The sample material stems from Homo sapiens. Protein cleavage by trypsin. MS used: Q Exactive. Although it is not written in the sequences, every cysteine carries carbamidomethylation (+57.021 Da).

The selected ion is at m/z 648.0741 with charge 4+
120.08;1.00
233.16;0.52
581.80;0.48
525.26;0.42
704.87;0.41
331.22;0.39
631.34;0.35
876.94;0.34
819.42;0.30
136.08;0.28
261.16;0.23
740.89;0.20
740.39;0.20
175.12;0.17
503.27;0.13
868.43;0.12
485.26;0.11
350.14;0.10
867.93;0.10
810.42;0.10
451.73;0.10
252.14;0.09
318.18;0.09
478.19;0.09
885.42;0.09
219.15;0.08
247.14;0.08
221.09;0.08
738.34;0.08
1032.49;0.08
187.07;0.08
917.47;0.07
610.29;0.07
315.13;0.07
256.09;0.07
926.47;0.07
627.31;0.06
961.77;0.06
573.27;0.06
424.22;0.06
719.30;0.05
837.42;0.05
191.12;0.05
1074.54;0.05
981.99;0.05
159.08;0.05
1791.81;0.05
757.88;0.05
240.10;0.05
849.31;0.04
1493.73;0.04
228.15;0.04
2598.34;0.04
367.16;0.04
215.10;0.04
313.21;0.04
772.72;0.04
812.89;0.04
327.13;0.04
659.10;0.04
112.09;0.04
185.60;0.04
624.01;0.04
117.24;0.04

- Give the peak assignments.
  112.09,R-NH3 immonium
120.08,F immonium
136.08,Y immonium
159.08,int. GT
175.12,y1
187.07,int. GE
215.10,int. VD
219.15,int. FV-CO
221.09,int. YG
233.16,a2
247.14,int. FV
252.14,y4²⁺
261.16,b2
313.21,y2-H2O
315.13,int. GEQ
318.18,int. AFV
331.22,y2
350.14,int. YGE
424.22,b3
451.73,y8²⁺
478.19,int. YGEQ
485.26,y4-H2O
503.27,y4
525.26,y9²⁺
581.80,y10²⁺
610.29,b5
631.34,y11²⁺
704.87,y12²⁺
738.34,b6
740.39,y13²⁺
740.89,y13²⁺ 13C
810.42,y15-H2O²⁺
819.42,y15²⁺
837.42,b7
867.93,y16-H2O²⁺
868.43,y16-NH3²⁺
876.94,y16²⁺
885.42,y8-NH3
917.47,y17-H2O²⁺
926.47,y17²⁺
981.99,y18-NH3²⁺
1032.49,y9-NH3
1074.54,y20-H2O²⁺

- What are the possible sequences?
  - FLYGEQVDGTAFVIFGVQDGDRR, 0.99